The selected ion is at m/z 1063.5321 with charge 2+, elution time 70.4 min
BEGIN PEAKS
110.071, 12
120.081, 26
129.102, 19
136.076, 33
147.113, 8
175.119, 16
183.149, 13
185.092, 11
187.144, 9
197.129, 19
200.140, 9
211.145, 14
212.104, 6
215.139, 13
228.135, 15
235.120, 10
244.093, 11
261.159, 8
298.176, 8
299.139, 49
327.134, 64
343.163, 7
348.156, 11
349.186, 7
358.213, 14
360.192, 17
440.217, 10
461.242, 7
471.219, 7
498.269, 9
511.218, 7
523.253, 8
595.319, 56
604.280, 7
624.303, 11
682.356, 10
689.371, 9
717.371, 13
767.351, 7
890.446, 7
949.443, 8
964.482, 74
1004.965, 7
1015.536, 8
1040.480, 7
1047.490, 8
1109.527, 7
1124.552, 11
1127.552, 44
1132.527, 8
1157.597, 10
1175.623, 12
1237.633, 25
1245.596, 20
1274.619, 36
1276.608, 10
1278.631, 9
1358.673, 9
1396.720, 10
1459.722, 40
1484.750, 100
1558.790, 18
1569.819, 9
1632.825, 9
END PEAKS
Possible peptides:
* YYITTPIFYPNASPHIGTA | 99%
Modifications: none; Calculated mass: 2125.0520 Da; Precursor mass error: -1.1 ppm; Intensity explained: 62%; Cleavages seen: 9 of 18; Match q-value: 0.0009; Observed mass: 2125.050 Da; Termini: one end was not made by the enzyme; Residues whose order the peaks leave open: P6-I7, P10-A12, H15-A19
Marked peaks:
- y(5), 498.269
- y(6), 595.319
- y(7), 682.356
- y(10), 964.482
- y(11), 1127.552
- y(12), 1274.619
- y(14), 1484.750
- b(2), 327.134
- b(3), 440.217
- y(11)-H2O, 1109.527
- b(4)-H2O, 523.253
- b(5)-H2O, 624.303
- a(2), 299.139
- PI-CO internal, 183.149
- SP internal, 185.092
- IT-CO internal, 187.144
- IT-H2O internal, 197.129
- PI internal, 211.145
- PN internal, 212.104
- IT internal, 215.139
- PH internal, 235.120
- IF internal, 261.159
- PIF internal, 358.213
- PNASPH internal, 604.280
- imm. H, 110.071
- imm. F, 120.081
- imm. Y, 136.076

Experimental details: Enzyme used for proteolysis: trypsin. MS instrument: Orbitrap Exploris 480.